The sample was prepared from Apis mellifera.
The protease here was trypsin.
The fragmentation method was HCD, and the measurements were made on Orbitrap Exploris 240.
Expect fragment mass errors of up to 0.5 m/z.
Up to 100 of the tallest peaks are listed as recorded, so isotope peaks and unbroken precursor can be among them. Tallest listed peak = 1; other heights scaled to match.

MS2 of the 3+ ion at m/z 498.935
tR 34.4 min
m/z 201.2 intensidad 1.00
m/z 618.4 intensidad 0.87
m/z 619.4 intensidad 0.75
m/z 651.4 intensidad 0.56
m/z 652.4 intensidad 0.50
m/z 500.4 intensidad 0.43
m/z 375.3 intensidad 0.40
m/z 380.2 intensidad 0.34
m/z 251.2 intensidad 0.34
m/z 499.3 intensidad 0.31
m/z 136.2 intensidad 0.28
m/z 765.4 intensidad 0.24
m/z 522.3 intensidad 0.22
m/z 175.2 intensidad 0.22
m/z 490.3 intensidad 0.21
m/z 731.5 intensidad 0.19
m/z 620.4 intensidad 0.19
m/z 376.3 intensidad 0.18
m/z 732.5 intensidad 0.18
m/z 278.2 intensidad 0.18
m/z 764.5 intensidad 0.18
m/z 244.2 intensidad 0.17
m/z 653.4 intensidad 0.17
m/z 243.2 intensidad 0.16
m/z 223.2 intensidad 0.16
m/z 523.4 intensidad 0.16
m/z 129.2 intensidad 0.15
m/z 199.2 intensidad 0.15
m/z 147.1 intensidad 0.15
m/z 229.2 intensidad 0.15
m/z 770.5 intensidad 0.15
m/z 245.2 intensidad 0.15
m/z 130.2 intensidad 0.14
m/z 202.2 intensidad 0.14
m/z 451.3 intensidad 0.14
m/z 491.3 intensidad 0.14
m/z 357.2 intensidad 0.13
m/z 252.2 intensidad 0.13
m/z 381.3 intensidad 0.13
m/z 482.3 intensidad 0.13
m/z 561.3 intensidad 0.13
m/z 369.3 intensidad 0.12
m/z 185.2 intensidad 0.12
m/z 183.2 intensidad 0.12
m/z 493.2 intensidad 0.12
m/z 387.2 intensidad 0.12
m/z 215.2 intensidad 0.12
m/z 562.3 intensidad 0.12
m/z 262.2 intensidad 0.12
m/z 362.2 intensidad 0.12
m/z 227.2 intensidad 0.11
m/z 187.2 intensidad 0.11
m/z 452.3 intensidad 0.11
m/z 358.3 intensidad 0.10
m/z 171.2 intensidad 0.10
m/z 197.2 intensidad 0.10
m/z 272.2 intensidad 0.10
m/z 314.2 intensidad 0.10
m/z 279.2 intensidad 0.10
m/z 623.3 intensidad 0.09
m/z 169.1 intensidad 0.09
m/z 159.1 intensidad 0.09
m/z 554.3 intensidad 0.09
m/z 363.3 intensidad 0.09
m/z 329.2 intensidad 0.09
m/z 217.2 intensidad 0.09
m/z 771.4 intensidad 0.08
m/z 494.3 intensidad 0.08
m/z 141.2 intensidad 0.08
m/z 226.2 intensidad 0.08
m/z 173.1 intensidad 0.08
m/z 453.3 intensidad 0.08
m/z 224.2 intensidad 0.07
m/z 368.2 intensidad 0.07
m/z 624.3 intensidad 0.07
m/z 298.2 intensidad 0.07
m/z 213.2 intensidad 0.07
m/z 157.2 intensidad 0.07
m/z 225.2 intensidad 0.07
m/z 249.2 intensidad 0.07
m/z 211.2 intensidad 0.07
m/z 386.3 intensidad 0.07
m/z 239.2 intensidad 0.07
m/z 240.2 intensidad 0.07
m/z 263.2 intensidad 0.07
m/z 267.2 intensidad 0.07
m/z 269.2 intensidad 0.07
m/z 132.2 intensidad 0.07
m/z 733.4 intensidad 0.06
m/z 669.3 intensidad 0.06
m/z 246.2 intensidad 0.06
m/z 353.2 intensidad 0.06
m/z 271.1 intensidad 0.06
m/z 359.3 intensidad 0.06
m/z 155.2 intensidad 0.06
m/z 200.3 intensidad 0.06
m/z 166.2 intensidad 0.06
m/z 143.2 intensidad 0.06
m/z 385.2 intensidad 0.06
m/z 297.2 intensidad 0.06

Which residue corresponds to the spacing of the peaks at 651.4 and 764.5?
gap=113.1; residue=leucine or isoleucine (L/I); residue mass=113.1

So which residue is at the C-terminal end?
Arginine, written R.

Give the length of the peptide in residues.
Residues: 14.

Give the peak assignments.
y1-H2O	157.2
y1	175.2
a2	223.2
b4^2	226.2
y2-H2O	244.2
b2	251.2
y2	262.2
b3-H2O	362.2
y3	375.3
b3	380.2
b4	451.3
y4	490.3
b5	522.3
y5	561.3
y6	618.4
b6	651.4
y7	731.5
b7	764.5

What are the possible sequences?
1. HLEAAELLGADISR	almost certain, 99%

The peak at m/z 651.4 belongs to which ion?
The peak at m/z 651.4 is the ion b6, which here means the first 6 residues (HLEAAE), charge 1+.

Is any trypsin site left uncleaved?
No missed sites.

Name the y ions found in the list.
y1, y2, y3, y4, y5, y6 and y7.

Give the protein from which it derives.
Probable hydroxyacid-oxoacid transhydrogenase, mitochondrial (LOC100577856, A0A7M7MPS4), residues 384 to 397.